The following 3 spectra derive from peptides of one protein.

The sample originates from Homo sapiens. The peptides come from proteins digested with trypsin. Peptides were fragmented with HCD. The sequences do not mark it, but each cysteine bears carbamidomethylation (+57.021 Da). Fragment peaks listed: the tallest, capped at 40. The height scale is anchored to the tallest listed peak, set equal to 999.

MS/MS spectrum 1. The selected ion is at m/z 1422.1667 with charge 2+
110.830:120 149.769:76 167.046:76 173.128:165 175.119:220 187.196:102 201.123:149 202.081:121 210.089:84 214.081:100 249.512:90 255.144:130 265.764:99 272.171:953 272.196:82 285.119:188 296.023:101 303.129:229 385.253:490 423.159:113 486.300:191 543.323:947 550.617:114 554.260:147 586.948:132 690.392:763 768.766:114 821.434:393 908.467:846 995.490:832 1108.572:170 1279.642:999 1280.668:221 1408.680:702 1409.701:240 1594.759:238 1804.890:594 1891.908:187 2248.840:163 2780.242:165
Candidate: SISNTSSGSMSPLWEGNLSSMFGTLPR
Certainty: very strong, 99%
Not ruled out: none close
Fragment matches: y12 (1279.642); y2 (272.171); y5 (543.323); y8 (908.467); y9 (995.490); y6 (690.392); y13 (1408.680); y16 (1804.890); y3 (385.253); y7 (821.434); y14 (1594.759); internal SNT (303.129); y1 (175.119); y4 (486.300); internal SNT-18 (285.119); y17 (1891.908); y10 (1108.572); a2 (173.128); b2 (201.123); y2-17 (255.144); internal SN (202.081)

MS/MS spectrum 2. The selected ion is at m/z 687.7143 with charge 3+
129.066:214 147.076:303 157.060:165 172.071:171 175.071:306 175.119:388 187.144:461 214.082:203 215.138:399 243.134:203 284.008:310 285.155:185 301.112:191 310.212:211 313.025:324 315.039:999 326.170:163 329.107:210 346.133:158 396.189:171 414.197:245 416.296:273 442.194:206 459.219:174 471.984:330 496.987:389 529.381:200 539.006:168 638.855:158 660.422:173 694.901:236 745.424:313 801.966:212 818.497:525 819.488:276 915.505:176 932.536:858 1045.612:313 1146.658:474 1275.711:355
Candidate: SSGNLLTIETLNGTMILKR
Certainty: very strong, 99%
Not ruled out: none close
Fragment matches: y8 (932.536); y7 (818.497); y10 (1146.658); internal LT-28 (187.144); internal LT (215.138); y1 (175.119); y11 (1275.711); y13^2 (745.424); y9 (1045.612); b2 (175.071); a2 (147.076); y3 (416.296); y12^2 (694.901); y14^2 (801.966); b4-17 (329.107); b5-17 (442.194); internal IE (243.134); b3-18 (214.082); y4 (529.381); internal GNL (285.155); y8-17 (915.505); b5 (459.219); y5 (660.422); internal GN (172.071); b2-18 (157.060); b4 (346.133)

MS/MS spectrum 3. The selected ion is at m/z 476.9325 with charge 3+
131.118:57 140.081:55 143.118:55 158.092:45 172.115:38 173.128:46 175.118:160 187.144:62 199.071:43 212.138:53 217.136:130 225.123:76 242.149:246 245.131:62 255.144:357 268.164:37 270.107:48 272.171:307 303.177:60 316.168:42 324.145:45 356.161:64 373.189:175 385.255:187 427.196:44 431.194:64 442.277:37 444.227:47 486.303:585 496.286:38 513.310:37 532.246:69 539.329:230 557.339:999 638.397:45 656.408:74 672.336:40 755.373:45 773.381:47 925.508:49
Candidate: IQMLADTVATLPR
Certainty: very strong, 99%
Not ruled out: none close
Fragment matches: y5 (557.339); y4 (486.303); y2-17 (255.144); y2 (272.171); b2 (242.149); y5-18 (539.329); y3 (385.255); b3 (373.189); y1 (175.118); internal ML-28 (217.136); b2-17 (225.123); y6 (656.408); b3-17 (356.161); internal MLAD (431.194); internal ML (245.131); y9-18 (925.508); b7 (773.381); internal QMLA (444.227); y6-18 (638.397); b7-18 (755.373); y1-17 (158.092); internal MLA (316.168); b6 (672.336)

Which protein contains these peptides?
Cytohesin-interacting protein (CYTIP, O60759).

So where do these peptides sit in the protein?
IQMLADTVATLPR (42-54), SSGNLLTIETLNGTMILKR (153-171), SISNTSSGSMSPLWEGNLSSMFGTLPR (304-330).

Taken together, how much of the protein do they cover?
16%, that is 59 of 359 residues.